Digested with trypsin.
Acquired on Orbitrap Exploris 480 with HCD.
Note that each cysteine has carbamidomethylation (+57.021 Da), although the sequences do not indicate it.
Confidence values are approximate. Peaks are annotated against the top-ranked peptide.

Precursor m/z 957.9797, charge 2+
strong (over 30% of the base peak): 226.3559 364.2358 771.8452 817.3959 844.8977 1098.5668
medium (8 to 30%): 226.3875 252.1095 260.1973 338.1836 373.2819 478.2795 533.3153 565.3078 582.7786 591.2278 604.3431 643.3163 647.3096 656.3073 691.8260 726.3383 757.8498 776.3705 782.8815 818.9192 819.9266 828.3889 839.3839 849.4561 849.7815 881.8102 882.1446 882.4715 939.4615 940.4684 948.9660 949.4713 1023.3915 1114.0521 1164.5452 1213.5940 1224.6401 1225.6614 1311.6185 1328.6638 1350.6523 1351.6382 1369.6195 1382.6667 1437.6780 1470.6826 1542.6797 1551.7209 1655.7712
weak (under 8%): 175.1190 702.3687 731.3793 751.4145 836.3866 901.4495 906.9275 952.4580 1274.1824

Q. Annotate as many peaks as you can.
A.
| m/z | ion |
|---|---|
| 252.1095 | HN internal |
| 260.1973 | y2 |
| 364.2358 | b3 |
| 373.2819 | y3 |
| 478.2795 | b4 |
| 533.3153 | y4 |
| 565.3078 | b5 |
| 582.7786 | b10++ |
| 604.3431 | y5 |
| 647.3096 | b11-H2O++ |
| 656.3073 | b11++ |
| 691.8260 | b12++ |
| 702.3687 | b6 |
| 751.4145 | y6 |
| 771.8452 | b13++ |
| 776.3705 | y13++ |
| 817.3959 | b7 |
| 828.3889 | b14++ |
| 836.3866 | y14-NH3++ |
| 844.8977 | y14++ |
| 901.4495 | y15++ |
| 948.9660 | precursor-H2O++ |
| 949.4713 | precursor-NH3++ |
| 1098.5668 | y9 |
| 1164.5452 | b10 |
| 1213.5940 | y10 |
| 1311.6185 | b11 |
| 1350.6523 | y11 |
| 1382.6667 | b12 |
| 1437.6780 | y12 |
| 1542.6797 | b13 |
| 1551.7209 | y13 |
| 1655.7712 | b14 |

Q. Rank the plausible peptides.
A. LIHNSHDPSYFACLIK
ID confidence: 99%

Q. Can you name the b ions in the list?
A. b3, b4, b5, b6, b7, b10, b11, b12, b13 and b14.

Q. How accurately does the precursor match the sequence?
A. -0.5 ppm, based on a calculated m/z of 957.9802.

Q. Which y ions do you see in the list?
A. y2, y3, y4, y5, y6, y9, y10, y11, y12, y13, y14 and y15.

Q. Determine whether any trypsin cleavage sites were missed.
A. No site was missed.